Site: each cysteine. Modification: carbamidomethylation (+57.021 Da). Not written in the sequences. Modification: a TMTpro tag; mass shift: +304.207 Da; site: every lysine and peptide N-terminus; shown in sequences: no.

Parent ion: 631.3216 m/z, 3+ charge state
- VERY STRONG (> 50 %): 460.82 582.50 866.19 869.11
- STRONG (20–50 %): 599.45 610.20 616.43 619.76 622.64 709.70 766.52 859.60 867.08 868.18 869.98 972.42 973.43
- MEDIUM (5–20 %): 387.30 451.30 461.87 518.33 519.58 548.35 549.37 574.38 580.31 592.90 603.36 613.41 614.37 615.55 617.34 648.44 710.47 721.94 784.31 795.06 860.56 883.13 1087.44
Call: RQSEDSTFYLGER
How sure: high
Modifications: only the fixed ones | Molecular formula: C75[13C]7H127N21[15N]2O28 | Error: +1.8 ppm | Explained intensity: 30% | Bonds covered: 6 of 12 | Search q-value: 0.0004 | Protein: Ceruloplasmin (CP, P00450) | Position in protein: 720-732 | Measured neutral mass: 1890.943 Da
Explained peaks:
b5++: 460.82
a3+: 648.44
b10++: 766.52
y6+: 784.31
b11++: 795.06
b12++: 859.60
y8+: 972.42
y8+ 13C: 973.43
y9+: 1087.44

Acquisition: The sample material stems from Homo sapiens. The sample: material: retina (macular punch inferior to fovea); mixed in multiplex: post-mortem interval 12 h and 18 h, 7 donors; fraction: high pH fraction 20% acetonitrile. Digestion of the proteins employed trypsin. MS/MS on Orbitrap Eclipse, fragmentation by CID. Fragment m/z values are accurate only to about 0.5.